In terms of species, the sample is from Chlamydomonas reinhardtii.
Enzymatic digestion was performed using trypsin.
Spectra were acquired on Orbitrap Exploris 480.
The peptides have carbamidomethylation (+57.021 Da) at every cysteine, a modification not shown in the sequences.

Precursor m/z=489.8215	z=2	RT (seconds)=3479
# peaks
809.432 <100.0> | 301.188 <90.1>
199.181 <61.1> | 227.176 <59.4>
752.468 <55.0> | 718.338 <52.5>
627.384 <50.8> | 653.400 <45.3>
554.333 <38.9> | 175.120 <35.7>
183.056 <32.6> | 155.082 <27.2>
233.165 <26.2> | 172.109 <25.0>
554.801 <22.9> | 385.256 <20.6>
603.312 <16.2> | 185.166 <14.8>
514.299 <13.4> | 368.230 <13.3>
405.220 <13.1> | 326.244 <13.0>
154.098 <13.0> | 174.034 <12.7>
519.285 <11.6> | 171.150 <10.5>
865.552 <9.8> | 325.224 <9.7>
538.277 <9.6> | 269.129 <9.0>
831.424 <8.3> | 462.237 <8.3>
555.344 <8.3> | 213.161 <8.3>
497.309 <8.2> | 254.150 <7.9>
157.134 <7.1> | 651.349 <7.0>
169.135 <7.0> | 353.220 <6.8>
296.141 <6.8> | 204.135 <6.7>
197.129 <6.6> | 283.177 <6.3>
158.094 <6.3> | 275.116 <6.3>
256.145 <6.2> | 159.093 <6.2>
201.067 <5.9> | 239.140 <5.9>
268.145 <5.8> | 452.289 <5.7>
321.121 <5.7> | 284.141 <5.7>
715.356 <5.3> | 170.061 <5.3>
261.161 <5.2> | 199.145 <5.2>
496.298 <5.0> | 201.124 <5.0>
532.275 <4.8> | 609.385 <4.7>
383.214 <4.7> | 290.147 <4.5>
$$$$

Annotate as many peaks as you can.
204.14 (y2 +GK), 301.19 (y3 +P), 497.31 (y5 +PV), 554.33 (y6 +G), 653.40 (y7 +V), 752.47 (y8 +V), 865.55 (y9 +L), 227.18 (b2 +IL), 326.24 (b3 +V), 283.18 (y3-H2O), 199.18 (a2), 254.15 (internal VGP), 353.22 (internal VVGP)

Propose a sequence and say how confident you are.
ILVVGPVPGK
Assignment confidence: confident
Other candidates: none close

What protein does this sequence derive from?
Cytochrome f (petA, P23577), residues 143 to 152.

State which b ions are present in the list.
b2 and b3.